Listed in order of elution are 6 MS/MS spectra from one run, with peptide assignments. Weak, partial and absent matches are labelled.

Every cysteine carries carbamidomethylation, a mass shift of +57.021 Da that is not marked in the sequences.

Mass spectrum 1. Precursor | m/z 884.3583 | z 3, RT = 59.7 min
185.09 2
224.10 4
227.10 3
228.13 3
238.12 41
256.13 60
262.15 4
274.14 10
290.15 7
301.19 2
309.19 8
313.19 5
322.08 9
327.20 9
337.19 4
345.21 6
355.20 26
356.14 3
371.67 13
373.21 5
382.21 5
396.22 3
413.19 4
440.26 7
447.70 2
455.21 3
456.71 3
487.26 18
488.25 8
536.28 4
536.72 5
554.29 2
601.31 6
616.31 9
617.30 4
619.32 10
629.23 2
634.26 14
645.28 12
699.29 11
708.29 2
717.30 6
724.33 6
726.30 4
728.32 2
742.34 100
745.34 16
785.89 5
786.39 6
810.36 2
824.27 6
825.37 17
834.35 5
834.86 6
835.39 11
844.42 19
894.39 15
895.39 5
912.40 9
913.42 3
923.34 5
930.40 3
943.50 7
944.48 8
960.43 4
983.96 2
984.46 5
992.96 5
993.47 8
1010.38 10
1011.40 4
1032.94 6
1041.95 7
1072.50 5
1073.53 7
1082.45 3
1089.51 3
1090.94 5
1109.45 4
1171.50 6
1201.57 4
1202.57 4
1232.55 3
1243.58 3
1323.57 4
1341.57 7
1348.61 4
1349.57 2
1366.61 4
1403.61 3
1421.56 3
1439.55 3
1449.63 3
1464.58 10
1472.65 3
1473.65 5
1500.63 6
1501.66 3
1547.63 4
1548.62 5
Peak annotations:
185.09,PS internal
227.10,PE internal
256.13,b3-H2O
274.14,b3
290.15,y2
313.19,PSK internal
322.08,PGS[Phospho] internal
345.21,a4
355.20,b4-H2O
356.14,PEE internal
371.67,y6++
373.21,b4
413.19,y7-H3PO4++
455.21,PEEV internal
456.71,y8-H3PO4++
634.26,b12-NH3++
645.28,y5
724.33,y6-H2O
742.34,y6
825.37,y7-H3PO4
912.40,y8-H3PO4
923.34,y7
930.40,y16-H3PO4++
1010.38,y8
1090.94,y19-H3PO4++
1109.45,y9
1366.61,y12-H3PO4
1464.58,y12
1547.63,y13-H3PO4
1548.62,y13-H3PO4 iso1
First choice: ATTVPGS[Phospho]PSKT[Phospho]PEEVST[Phospho]PPEEDR
Conf.: medium
Runners-up: ATTVPGS[Phospho]PS[Phospho]KTPEEVST[Phospho]PPEEDR, very low
The doubt is over which residue is modified.

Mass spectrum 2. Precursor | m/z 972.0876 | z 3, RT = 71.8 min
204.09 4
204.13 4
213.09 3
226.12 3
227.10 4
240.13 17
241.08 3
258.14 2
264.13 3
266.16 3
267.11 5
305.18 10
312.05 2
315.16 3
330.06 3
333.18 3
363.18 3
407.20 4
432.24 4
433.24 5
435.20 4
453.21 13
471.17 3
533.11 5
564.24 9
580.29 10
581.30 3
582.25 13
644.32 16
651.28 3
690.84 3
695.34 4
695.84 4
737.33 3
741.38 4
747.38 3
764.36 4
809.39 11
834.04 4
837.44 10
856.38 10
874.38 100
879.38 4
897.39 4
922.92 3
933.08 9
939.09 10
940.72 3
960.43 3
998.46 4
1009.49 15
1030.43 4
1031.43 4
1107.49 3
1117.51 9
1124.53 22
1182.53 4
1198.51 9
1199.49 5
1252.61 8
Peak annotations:
204.13,y2
305.18,y3
433.24,y4
435.20,b4-H2O
453.21,b4
564.24,b5-H2O
582.25,b5
651.28,b6-H2O
695.34,y12++
695.84,y12++ iso1
764.36,b7-H2O
809.39,y14++
837.44,y7
879.38,b8-H2O
897.39,b8
939.09,precursor-H3PO4+++
998.46,b9
1009.49,y9
1107.49,y10-NH3
1117.51,y20-H3PO4++
1124.53,y10
1198.51,b11-H3PO4
1252.61,y11
First choice: ESVHESIDTMS[Phospho]PMHKN[Deamidated]GDKEFQTGK at M+1
Conf.: fairly high
Runners-up: nothing close
Modified residues: phosphorylation on S11 and deamidation on N16 | Backbone bonds with an ion: 13 of 24 | Residues the ladder does not order: E1-H4, S6-D8, M10-S11, P12-M13, G17-D18, K19-F21, G24-K25

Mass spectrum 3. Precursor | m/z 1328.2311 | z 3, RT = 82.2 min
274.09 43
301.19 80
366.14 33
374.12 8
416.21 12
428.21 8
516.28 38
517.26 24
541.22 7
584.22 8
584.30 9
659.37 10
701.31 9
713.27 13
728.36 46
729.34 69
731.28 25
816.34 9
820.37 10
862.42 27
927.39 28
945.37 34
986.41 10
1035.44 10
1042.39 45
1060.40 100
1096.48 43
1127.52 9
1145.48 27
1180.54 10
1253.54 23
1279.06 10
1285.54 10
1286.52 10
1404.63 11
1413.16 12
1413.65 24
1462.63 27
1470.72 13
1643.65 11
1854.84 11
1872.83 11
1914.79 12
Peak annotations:
301.19,y3
374.12,b3
416.21,y4
517.26,y5
541.22,b5-H2O
713.27,b7-H2O
729.34,y7
731.28,b7
820.37,y16++
927.39,y9-H2O
945.37,b9
1035.44,y20++
1042.39,b10-H2O
1060.40,b10
1127.52,y22++
1286.52,b12
1404.63,y27-H2O++
1413.16,y28-H3PO4++
1413.65,y28-H3PO4++ iso1
1470.72,y15-H3PO4
1872.83,y19-H3PO4
First choice: EDEKGGDVDDPENQNSALVDTDASGGLT[Phospho]KESPDTN[Deamidated]GPK
Conf.: fairly high
Runners-up: nothing close
Modified residues: phosphorylation on T28 and deamidation on N35 | Mass error: -1.1 ppm | Backbone bonds with an ion: 12 of 37 | Residues the ladder does not order: E1-E3, K4-D7, V8-D9, P11-E12, N13-S16, A17-L18, V19-D22, A23-S31, P32-D33, G36-K38

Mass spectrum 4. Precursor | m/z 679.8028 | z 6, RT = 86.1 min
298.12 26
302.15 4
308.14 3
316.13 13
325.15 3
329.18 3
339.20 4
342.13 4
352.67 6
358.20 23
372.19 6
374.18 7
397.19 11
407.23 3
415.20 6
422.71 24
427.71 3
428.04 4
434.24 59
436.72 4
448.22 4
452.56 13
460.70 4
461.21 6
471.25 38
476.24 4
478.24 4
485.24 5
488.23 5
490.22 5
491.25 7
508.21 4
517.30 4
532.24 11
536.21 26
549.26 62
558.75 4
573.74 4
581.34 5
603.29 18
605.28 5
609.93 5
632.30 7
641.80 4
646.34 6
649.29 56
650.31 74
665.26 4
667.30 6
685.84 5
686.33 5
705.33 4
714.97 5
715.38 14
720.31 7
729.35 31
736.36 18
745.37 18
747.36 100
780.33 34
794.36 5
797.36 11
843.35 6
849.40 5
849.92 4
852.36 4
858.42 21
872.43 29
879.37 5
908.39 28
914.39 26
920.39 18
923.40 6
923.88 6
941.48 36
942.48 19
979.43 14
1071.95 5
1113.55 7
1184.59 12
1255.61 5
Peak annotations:
298.12,PMS-H2O internal
316.13,PMS internal
325.15,b6-H2O++
342.13,b3-H2O
374.18,y7++
415.20,PMSV internal
422.71,y8++
434.24,y4
461.21,PEPH internal
490.22,b9-H2O++
532.24,y5-NH3
536.21,b5-H2O
549.26,y5
603.29,PEPHAA internal
605.28,y17+++
632.30,y6-H2O
649.29,b6-H2O
650.31,y6
667.30,b6
729.35,y7-H2O
745.37,y15-H3PO4++
747.36,y7
780.33,b7-H2O
794.36,y15++
843.35,b15-H2O++
852.36,b15++
858.42,y17-H3PO4++
879.37,b16-NH3++
908.39,b8-H2O
914.39,b17-H2O++
923.40,b17++
979.43,b9-H2O
1071.95,b20-H2O++
1113.55,y11-H3PO4
1184.59,y12-H3PO4
1255.61,y13-H3PO4
First choice: EETGHLMQAEDTSHHAAPMSVPEPHAAT[Phospho]VSPPTDGTTR at M+1
Conf.: low
Runners-up: EETGHLMQAEDTSHHAAPMSVPEPHAATVS[Phospho]PPTDGTTR at M+1, low
The doubt is over which residue is modified.

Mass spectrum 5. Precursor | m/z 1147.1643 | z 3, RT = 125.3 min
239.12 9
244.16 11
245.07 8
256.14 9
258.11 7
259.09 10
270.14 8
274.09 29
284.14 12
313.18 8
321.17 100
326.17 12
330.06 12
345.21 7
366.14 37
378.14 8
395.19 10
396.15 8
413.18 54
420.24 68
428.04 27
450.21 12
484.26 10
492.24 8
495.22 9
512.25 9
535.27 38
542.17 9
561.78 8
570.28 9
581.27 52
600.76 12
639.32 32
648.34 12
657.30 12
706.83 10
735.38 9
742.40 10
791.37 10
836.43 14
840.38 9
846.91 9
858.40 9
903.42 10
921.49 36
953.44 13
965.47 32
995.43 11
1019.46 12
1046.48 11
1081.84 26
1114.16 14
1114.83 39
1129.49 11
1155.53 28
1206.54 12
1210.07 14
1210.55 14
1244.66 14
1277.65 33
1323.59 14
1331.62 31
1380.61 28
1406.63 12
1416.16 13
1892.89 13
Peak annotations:
245.07,ED internal
256.14,a2
259.09,EE internal
284.14,b2
313.18,PSK internal
321.17,y3
326.17,PEV internal
413.18,b3
420.24,y4
512.25,b4
535.27,y5
581.27,b5-H3PO4
639.32,y12++
648.34,y6
735.38,y7
836.43,y8
965.47,y9
995.43,y18++
1114.16,precursor-H3PO4+++
1210.07,y22++
1277.65,y12
1323.59,y24-NH3++
1331.62,y25-H3PO4++
1380.61,y25++
First choice: WPEVS[Phospho]PEDTQSLSLSEES[Phospho]PSKETSLDVSSK at M+1
Conf.: low
Runners-up: WPEVS[Phospho]PEDTQSLSLS[Phospho]EESPSKETSLDVSSK at M+1, very low; WPEVS[Phospho]PEDTQSLS[Phospho]LSEESPSKETSLDVSSK at M+1, very low
The doubt is over which residue is modified.

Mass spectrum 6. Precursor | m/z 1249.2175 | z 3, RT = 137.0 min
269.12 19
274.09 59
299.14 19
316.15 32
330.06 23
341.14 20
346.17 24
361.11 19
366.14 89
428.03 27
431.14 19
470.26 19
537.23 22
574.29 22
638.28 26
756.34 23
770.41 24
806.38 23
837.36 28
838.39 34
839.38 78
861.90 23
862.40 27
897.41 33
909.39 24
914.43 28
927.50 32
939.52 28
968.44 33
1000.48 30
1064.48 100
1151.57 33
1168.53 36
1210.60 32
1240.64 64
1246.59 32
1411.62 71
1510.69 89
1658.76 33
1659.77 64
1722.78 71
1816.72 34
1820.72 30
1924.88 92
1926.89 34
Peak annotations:
269.12,y5++
316.15,y3-NH3
346.17,PTF internal
537.23,y5
638.28,y6
838.39,y8
839.38,b8
861.90,y16-H3PO4++
862.40,y16-H3PO4++ iso1
897.41,y17-H3PO4++
968.44,b9
1064.48,y10
1168.53,b11
1246.59,y12-H3PO4
1411.62,b13
1510.69,b14
1722.78,y16-H3PO4
1924.88,b19
First choice: GISEDSHLESLQDVGQSAAPTFMIS[Phospho]PETVTGM[Oxidation]GEK at M+1
Conf.: fairly high
Runners-up: nothing close
Modified residues: phosphorylation on S25 and oxidation on M32 | Backbone bonds with an ion: 10 of 34 | Residues the ladder does not order: G1-L8, S10-L11, Q12-D13, G15-A19, P20-S25, P26-E27, T28-V29, G31-K35

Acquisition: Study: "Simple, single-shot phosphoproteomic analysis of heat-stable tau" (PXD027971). Species listed for the study: Macaca mulatta and Rattus norvegicus. Experimental condition: material: dorsolateral prefrontal cortex; time: 7 years of age; age group: young; extract: heat-stable fraction, TiO2 phosphopeptide enrichment. Enzyme: trypsin. Acquisition was done on Q Exactive.